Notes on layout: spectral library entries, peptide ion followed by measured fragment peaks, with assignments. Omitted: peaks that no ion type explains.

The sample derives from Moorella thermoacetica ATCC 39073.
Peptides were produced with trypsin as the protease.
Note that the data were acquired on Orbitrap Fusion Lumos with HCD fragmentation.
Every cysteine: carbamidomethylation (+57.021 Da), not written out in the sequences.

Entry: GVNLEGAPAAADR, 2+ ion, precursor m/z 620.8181
129.102	24	a_2
157.097	12	b_2
175.119	20	y_1
200.139	18	int NL-CO
215.140	3	int LE-CO
226.119	5	int GAP
228.135	10	int NL
240.134	4	int APA
243.134	3	int LE
271.140	41	b_3
300.660	3	y_6^2
311.172	2	int APAA
355.163	2	int EGAP
356.230	7	a_4
357.177	5	int NLE
361.185	3	y_3
384.224	6	b_4
414.201	2	int NLEG
426.198	3	int PAAAD
432.220	4	y_4
495.259	3	b_5-H2O
496.244	2	b_5-NH3
503.259	3	y_5
583.284	5	y_6-NH3
600.310	68	y_6
671.347	13	y_7
711.346	3	y_8-NH3
728.369	100	y_8
839.400	11	y_9-H2O
857.411	76	y_9
970.497	23	y_10
1084.535	6	y_11
Confidence: 0.99

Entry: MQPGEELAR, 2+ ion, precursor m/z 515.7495
155.081	2	int PG
158.092	3	y_1-NH3
175.119	6	y_1
185.129	1	int LA
243.080	8	b_2-NH3
246.156	1	y_2
260.106	12	b_2
284.124	2	int PGE
359.244	2	y_3
386.204	22	y_7^2
413.164	2	int PGEE
441.227	3	y_8-H2O^2
488.283	5	y_4
674.346	14	y_6
753.388	1	y_7-H2O
754.377	3	y_7-NH3
771.400	100	y_7
882.429	4	y_8-NH3
Confidence: 0.90

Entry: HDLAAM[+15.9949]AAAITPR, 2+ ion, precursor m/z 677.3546
110.072	73	imm. H
175.119	55	y_1
235.083	9	b_2-H2O
253.093	100	b_2
272.171	15	y_2
348.167	38	b_3-H2O
366.178	26	b_3
373.220	11	y_3
437.215	19	b_4
508.252	16	b_5
557.342	8	y_5
628.377	10	y_6
699.418	18	y_7
846.453	13	y_8
853.492	29	y_9-CH4SO
917.494	17	y_9
924.527	37	y_10-CH4SO
988.520	16	y_10
1037.611	41	y_11-CH4SO
1101.624	18	y_11
1152.647	33	y_12-CH4SO
1216.635	11	y_12
1217.645	13	y_12 isotope
Confidence: 0.99